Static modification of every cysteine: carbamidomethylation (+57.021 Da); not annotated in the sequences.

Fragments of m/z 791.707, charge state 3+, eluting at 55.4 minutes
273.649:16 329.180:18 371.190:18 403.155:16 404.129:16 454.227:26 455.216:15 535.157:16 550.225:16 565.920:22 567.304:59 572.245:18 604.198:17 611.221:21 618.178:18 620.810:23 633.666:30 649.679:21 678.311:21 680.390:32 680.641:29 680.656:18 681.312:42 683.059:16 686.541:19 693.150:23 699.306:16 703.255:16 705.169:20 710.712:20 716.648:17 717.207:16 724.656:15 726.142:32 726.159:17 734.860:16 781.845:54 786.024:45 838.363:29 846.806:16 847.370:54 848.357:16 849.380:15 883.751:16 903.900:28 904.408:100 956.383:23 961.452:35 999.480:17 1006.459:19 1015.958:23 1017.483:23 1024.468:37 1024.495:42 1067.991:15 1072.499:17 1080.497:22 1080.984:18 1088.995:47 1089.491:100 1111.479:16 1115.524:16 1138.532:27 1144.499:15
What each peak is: y5 681.312; y8 1006.459; y12^2+ 781.845; y13^2+ 847.370; y14^2+ 903.900; y16^2+ 1024.495; y17^2+ 1088.995; y18^2+ 1138.532; b4 454.227; b5 567.304; b6 680.390; b12^2+ 734.860; y13-H2O^2+ 838.363; y16-NH3^2+ 1015.958; y17-NH3^2+ 1080.497; precursor-NH3^3+ 786.024; internal EQL 371.190; y17^2+ 13C 1089.491
Rank 1: PVEQLLMYQQHTSHYDLDR (confident)
PTMs: none; Chemical formula: C104H157N29O33S; Intensity explained: 41%; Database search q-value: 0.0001; Peptide ends: one end was not made by the enzyme

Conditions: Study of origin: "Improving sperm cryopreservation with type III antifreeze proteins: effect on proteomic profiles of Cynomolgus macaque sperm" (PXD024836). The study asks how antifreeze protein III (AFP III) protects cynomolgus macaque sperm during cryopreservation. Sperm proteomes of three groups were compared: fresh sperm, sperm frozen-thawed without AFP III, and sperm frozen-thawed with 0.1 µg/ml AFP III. Sample details: organism: Macaca fascicularis; material: sperm. Digestion of the proteins employed trypsin. Source instrument: timsTOF Pro.